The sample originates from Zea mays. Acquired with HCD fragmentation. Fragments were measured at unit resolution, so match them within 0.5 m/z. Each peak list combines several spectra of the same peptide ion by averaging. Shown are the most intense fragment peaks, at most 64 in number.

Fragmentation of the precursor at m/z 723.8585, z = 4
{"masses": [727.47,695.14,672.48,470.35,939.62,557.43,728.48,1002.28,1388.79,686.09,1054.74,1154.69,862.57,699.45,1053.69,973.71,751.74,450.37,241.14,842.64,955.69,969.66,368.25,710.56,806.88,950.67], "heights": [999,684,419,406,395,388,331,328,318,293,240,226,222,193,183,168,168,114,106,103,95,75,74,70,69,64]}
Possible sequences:
* RALEEQYGGEEELPHTNPGLDTAPLR, probability 99%
PTMs: none; Monoisotopic mass: 2891.4050 Da; Share of listed intensity explained: 93%; Stretches of unproven order: R1-E4, E5-Q6, G9-E12, P14-H15, T22-R26
Ion assignments: y3-NH3 368.25 | b4 470.35 | y5 557.43 | y6 672.48 | y13-H2O^2+ 686.09 | y13^2+ 695.14 | a6 699.45 | b6-NH3 710.56 | b6 727.47 | b6 iso1 728.48 | y14^2+ 751.74 | y15-H2O^2+ 806.88 | y8 842.64 | a7 862.57 | y9 939.62 | y18^2+ 973.71 | y19^2+ 1002.28 | y10 1053.69 | b19^2+ 1054.74 | y11 1154.69 | y13 1388.79